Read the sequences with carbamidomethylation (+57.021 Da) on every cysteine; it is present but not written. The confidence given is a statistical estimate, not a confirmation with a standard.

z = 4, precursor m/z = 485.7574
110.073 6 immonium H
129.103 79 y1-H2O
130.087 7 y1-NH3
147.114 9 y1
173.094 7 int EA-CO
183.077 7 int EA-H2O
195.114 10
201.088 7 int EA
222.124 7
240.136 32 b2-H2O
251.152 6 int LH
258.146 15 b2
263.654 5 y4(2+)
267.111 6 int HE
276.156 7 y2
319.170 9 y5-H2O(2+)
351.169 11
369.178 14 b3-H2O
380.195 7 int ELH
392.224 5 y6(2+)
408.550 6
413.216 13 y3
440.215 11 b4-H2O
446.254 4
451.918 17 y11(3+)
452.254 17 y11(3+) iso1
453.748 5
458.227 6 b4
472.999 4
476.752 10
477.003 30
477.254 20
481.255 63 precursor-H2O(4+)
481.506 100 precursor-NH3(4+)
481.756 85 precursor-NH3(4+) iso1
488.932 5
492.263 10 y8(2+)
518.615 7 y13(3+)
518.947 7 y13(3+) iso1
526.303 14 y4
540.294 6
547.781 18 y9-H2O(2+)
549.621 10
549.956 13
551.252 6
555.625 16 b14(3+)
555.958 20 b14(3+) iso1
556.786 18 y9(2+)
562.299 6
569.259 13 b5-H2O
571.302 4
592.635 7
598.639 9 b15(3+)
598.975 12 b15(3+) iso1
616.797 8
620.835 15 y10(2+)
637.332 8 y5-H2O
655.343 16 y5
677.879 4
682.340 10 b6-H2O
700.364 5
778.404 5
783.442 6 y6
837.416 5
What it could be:
1. EKEAELKEAEKELHEK, near certain, 99%
Modified residues: none | Calculated mass: 1938.9898 Da | Matched intensity: 79% | Order taken from the database: E1-K2, A9-E10

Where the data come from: The biological material was derived from Homo sapiens. The digestion used trypsin. The data were collected using HCD fragmentation.